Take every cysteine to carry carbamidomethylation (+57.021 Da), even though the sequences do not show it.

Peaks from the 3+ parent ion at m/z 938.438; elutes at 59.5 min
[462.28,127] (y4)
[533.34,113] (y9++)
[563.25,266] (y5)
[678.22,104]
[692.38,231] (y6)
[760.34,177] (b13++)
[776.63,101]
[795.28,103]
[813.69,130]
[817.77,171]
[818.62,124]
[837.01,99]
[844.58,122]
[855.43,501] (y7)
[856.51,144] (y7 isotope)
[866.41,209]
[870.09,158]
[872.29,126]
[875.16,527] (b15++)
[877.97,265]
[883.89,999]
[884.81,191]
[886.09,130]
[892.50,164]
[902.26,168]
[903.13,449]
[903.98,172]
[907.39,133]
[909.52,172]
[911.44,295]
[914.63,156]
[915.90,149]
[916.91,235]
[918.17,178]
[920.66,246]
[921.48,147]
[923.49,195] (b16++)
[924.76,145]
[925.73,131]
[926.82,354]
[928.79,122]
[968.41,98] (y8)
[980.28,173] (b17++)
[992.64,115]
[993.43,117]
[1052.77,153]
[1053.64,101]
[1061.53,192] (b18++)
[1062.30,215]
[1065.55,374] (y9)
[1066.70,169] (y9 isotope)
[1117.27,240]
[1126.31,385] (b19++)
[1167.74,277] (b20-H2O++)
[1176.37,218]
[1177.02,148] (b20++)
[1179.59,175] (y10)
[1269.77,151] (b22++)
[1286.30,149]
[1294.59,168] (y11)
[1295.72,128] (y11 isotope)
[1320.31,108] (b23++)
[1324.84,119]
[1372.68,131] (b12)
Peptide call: SHPYSQITVETEFDNPIYETGETR
Confidence: very strong
Alternatives: none in contention
Theoretical neutral mass: 2812.2828 Da; Explained intensity: 39%; Backbone bonds with an ion: 11 of 23; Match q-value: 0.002; Protein: Seizure 6-like protein (Sez6l, Q6P1D5); Position in protein: 934-957; Protein's organism: Mus musculus; Precursor neutral mass: 2812.292 Da; Cleavage: one end was not made by the enzyme

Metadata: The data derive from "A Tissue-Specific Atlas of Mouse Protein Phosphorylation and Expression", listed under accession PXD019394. The biological source of the sample is Mus musculus. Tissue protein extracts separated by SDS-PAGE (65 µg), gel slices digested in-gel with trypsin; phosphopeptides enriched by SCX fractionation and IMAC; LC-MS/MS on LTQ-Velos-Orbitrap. Conditions of this sample: run type: fraction series; material: brain; extract: whole proteome, in-gel tryptic digest; fraction: 3. Proteins were proteolysed with trypsin. Note that fragmentation was by CID. Fragment masses are of low resolution, good to about 0.5 m/z.